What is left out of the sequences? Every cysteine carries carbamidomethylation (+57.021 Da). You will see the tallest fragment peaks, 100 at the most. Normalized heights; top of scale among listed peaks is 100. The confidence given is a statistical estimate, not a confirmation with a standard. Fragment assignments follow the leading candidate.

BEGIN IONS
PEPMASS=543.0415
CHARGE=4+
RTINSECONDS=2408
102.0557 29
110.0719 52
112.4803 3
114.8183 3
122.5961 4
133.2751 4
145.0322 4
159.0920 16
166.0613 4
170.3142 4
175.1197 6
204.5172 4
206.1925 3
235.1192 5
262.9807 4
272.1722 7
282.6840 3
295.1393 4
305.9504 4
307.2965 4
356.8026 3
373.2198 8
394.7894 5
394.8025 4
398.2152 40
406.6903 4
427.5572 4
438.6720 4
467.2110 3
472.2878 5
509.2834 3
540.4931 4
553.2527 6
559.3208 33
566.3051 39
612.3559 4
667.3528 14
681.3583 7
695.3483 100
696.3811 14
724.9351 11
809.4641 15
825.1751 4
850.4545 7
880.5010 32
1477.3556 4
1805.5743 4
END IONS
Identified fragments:
175.1197,y1 +R
272.1722,y2 +P
373.2198,y3 +T
472.2878,y4 +V
559.3208,y5 +S
696.3811,y6 +H
809.4641,y7 +L
880.5010,y8 +A
509.2834,y9^2 +H
681.3583,y12^2 +GTW
398.2152,b4
566.3051,b6 +PA
695.3483,b7 +E
667.3528,a7
102.0557,imm. E
110.0719,imm. H
159.0920,imm. W
Candidates, best first:
1. RPSGPAELGTWHALHSVTPR [confident]
Calculated monoisotopic mass: 2168.1239 Da | Precursor mass error: +6.0 ppm | Share of listed intensity explained: 77% | Protein match: GAS2-like protein 1 (GAS2L1, Q99501) | Position in protein: 655-674 | Species: Homo sapiens | Residues the ladder does not order: R1-G4, P5-A6, G9-W11

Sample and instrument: Origin (species): Homo sapiens. Sample details: strain: U2OS; material: cells; method: Q Exactive HF; fraction: F4. Digestion enzyme: trypsin. Fragment ions were generated by HCD.